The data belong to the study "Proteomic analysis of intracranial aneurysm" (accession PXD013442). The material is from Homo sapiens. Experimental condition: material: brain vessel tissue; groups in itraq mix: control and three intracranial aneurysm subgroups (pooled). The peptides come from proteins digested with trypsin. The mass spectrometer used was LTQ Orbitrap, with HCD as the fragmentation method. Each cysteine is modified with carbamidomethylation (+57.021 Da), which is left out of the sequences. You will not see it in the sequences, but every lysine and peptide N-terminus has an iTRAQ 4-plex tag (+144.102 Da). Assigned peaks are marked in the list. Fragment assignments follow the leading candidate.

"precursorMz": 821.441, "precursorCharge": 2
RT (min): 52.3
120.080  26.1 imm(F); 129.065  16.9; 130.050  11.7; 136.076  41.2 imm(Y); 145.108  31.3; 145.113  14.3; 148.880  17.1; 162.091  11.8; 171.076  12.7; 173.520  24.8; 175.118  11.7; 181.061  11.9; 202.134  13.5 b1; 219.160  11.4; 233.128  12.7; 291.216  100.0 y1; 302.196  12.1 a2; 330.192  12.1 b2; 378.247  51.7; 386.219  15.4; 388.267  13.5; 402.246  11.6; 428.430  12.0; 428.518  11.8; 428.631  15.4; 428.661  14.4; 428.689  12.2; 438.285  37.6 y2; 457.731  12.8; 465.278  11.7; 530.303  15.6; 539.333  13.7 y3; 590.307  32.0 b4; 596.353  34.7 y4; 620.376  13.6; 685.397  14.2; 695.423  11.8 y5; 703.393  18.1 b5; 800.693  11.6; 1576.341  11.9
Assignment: GQPYIDEVGTFK
Confidence: 99%
Modifications: only the fixed ones
Elemental formula: C70[13C]6H116N16[15N]2O22
Theoretical neutral mass: 1640.8654 Da
Bond coverage: 9 of 11
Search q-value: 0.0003
Residues whose order the peaks leave open: P3-Y4, D6-E7